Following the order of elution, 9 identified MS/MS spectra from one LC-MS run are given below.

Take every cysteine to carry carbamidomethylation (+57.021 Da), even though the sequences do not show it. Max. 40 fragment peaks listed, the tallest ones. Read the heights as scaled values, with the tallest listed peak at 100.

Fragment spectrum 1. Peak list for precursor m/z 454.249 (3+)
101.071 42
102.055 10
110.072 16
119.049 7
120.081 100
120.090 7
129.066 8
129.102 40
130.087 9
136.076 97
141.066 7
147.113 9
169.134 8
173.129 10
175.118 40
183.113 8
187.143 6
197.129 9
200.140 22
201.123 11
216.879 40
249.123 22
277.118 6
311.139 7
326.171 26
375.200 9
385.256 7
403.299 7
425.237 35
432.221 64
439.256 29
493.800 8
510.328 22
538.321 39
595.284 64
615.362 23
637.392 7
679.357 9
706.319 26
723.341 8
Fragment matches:
mz,ion
136.076,Imm-Y
432.221,y4
595.284,y5
101.071,Imm-Q
175.118,y1
538.321,b5
425.237,internal PVEV
439.256,b4
326.171,internal PVE
706.319,y6-17
510.328,a5
102.055,Imm-E
375.200,y3
197.129,internal PV
723.341,y6
169.134,internal PV-28
129.066,internal GA
637.392,b6
Top hit: LPVEVVQYGAER isolated at M+1
Confidence: secure

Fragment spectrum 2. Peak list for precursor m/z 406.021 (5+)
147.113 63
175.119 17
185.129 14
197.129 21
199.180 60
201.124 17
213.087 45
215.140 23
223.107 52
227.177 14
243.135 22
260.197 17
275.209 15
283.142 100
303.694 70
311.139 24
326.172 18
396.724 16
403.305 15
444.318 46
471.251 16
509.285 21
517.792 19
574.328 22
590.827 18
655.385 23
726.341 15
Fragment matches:
mz,ion
283.142,a2
147.113,y1
311.139,b2
655.385,y5
574.328,y9^2
509.285,y8-17^2
517.792,y8^2
326.172,internal PDL
396.724,y6^2
275.209,y2
403.305,y3
Top hit: YFPDLEIIELHHDKKK isolated at M+1
Confidence: secure

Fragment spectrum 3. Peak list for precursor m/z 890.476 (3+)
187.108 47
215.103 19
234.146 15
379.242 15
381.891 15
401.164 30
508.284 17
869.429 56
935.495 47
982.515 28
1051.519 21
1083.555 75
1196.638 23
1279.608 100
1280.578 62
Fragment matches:
mz,ion
1083.555,y10
869.429,y8
982.515,y9
1196.638,y11
234.146,y2
379.242,b3
Top hit: HKLYKDSEATVSLLTITSNVAYSK isolated at M+1
Confidence: probable

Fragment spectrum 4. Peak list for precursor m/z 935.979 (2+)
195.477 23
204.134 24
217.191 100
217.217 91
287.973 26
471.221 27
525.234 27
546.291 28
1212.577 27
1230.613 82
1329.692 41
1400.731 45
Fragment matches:
mz,ion
1230.613,y12
1400.731,y14
1329.692,y13
546.291,y6
471.221,b5
525.234,b6-17
204.134,y2
Top hit: N(deam)GANLAVEEINKAGGIDGK
Confidence: probable
Next best: NGAN(deam)LAVEEINKAGGIDGK (outside chance)

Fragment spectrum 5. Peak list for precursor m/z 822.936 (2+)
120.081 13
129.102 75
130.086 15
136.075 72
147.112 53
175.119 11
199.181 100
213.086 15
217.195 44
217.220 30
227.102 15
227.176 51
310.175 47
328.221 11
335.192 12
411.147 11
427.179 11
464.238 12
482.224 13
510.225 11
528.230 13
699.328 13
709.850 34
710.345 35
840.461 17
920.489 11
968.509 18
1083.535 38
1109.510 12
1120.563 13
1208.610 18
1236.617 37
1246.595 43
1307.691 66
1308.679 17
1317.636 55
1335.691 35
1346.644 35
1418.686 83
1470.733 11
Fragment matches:
mz,ion
199.181,a2
1418.686,y13
129.102,y1-18
136.075,Imm-Y
1307.691,a13
1317.636,y12
147.112,y1
227.176,b2
310.175,y2
1246.595,y11
1083.535,y10
1236.617,b12
710.345,y13^2 13C
1335.691,b13
709.850,y13^2
130.086,y1-17
699.328,b6
328.221,b3
Top hit: LITAYDQPALGAVYK and a sodium ion in place of a proton (+21.982 Da), position not fixed by the fragments
Confidence: probable

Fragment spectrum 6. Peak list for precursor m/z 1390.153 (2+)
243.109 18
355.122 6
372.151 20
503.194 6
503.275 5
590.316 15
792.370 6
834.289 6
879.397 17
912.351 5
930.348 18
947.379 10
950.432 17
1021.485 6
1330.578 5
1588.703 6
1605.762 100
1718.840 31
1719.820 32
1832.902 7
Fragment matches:
mz,ion
1605.762,y16
1718.840,y17
372.151,b3
243.109,b2
930.348,b8-17
950.432,y9
879.397,y8
590.316,y5
947.379,b8
834.289,b7
503.194,b4
1588.703,y16-17
1021.485,y10
792.370,y7
355.122,b3-17
503.275,y4
Top hit: NQEMSDELILPSSAELAASSDSNIEK isolated at M+1
Confidence: secure

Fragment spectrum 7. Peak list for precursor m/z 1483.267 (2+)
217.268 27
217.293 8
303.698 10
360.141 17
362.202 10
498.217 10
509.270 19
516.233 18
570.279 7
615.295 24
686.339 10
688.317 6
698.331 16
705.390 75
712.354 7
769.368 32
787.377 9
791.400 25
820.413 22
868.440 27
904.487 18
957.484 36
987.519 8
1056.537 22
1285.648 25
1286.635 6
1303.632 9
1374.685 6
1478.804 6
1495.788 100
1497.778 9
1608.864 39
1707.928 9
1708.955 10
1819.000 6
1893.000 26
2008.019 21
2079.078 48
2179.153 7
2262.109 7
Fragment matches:
mz,ion
1495.788,y13
705.390,y6
2079.078,y19
1608.864,y14
957.484,b10
769.368,b8-18
868.440,b9-18
1893.000,y17
1285.648,y11
615.295,b6
820.413,y7
1056.537,y9
2008.019,y18
509.270,y4
516.233,b5
360.141,internal TEE
362.202,y3
498.217,b5-18
686.339,b7
1707.928,y15
787.377,b8
1819.000,y16-17
Top hit: GVTEEVATVADGQVLPITQVHDPVFSQK isolated at M+1
Confidence: secure

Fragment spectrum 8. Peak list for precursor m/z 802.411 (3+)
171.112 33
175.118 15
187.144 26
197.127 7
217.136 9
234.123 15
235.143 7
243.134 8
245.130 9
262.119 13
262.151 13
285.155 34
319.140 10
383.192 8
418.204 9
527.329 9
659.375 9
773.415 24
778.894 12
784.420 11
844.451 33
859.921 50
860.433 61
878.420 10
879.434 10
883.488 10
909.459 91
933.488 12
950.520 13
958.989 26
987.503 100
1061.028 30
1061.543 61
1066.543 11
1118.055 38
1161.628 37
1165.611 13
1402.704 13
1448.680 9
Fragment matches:
mz,ion
987.503,y19^2
909.459,y17^2
859.921,y16^2
1118.055,y21^2
1161.628,y11
285.155,b3
844.451,y8
171.112,b2
1061.028,y20^2
958.989,y18^2
773.415,y7
175.118,y1
234.123,internal NF-28
262.151,y2
262.119,internal NF
319.140,internal NFG
659.375,y6
527.329,y5-18
1448.680,b14
418.204,internal VNFG
Top hit: AVNFGVVYGISDFGLANNLGISR plus a sodium ion in place of a proton (+21.982 Da), site not determined
Confidence: probable

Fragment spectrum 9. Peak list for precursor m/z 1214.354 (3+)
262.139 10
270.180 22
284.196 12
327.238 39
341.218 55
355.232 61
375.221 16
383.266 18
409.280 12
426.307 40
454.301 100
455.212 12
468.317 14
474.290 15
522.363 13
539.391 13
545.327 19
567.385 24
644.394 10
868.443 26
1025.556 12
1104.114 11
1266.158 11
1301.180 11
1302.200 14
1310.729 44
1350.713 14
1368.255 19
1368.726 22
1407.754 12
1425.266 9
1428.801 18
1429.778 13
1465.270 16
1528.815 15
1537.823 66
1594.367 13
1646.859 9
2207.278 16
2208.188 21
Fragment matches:
mz,ion
454.301,b5
1537.823,y30^2
355.232,b4
1310.729,y26^2
426.307,a5
327.238,a4
567.385,b6
270.180,internal GLV
545.327,y5
1368.255,y27^2
1428.801,y14
383.266,internal IGLV
375.221,y3
1528.815,y30-18^2
474.290,y4
1302.200,y26-17^2
539.391,a6
1594.367,y31^2
455.212,internal PELN(deam)
284.196,internal IGL
1104.114,y22^2
644.394,y6
262.139,y2
Top hit: AIGLVIPELN(deam)GKLDGAAQRVPVPTGSVTELVAVLDK
Confidence: probable

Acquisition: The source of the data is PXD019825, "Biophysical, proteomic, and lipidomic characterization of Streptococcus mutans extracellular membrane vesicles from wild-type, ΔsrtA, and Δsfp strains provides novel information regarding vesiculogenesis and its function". The material is from Streptococcus mutans serotype C. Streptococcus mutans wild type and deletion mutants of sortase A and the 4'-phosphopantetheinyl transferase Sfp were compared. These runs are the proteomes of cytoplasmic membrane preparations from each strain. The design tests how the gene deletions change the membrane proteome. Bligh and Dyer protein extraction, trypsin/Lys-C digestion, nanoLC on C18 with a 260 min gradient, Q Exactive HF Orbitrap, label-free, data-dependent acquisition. Conditions of this sample: material: cytoplasmic membrane; medium: Terleckyj defined medium; genotype: srtA deletion. Digest: trypsin. Instrument used: Q Exactive HF.